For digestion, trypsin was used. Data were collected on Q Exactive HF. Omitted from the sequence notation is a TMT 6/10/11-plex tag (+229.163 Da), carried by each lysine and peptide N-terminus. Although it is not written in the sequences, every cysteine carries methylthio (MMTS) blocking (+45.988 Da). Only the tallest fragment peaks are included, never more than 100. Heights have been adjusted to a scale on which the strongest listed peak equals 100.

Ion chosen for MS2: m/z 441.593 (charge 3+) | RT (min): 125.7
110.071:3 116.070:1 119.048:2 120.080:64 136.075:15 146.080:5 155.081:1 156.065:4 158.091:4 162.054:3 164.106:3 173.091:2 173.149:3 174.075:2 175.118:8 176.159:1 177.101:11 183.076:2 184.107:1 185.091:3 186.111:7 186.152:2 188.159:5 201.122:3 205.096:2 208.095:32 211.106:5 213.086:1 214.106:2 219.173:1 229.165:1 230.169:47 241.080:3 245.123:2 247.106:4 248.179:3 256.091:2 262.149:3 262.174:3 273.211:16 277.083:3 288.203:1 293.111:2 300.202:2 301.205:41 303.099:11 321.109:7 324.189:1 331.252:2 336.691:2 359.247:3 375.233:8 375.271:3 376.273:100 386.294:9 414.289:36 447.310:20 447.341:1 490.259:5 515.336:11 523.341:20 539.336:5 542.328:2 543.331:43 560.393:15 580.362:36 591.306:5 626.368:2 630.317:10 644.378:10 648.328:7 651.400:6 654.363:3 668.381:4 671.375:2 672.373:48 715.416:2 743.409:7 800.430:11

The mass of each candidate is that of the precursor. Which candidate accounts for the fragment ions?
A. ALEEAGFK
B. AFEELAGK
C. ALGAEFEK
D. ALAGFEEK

A
Matched b and y ions: 11 for A, 2 for B, 3 for C and 3 for D.

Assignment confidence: confident
Ion assignments: immonium F 120.080, int GF-CO 177.101, int GF 205.096, intact tag 230.169, y2(2+) 262.174, a1 273.211, b1 301.205, y1-NH3 359.247, y1 376.273, a2 386.294, b2 414.289, a3 515.336, y2 523.341, b3 543.331, y3 580.362, a4 644.378, y4 651.400, b4-H2O 654.363, b4 672.373, a5 715.416, b5 743.409, b6 800.430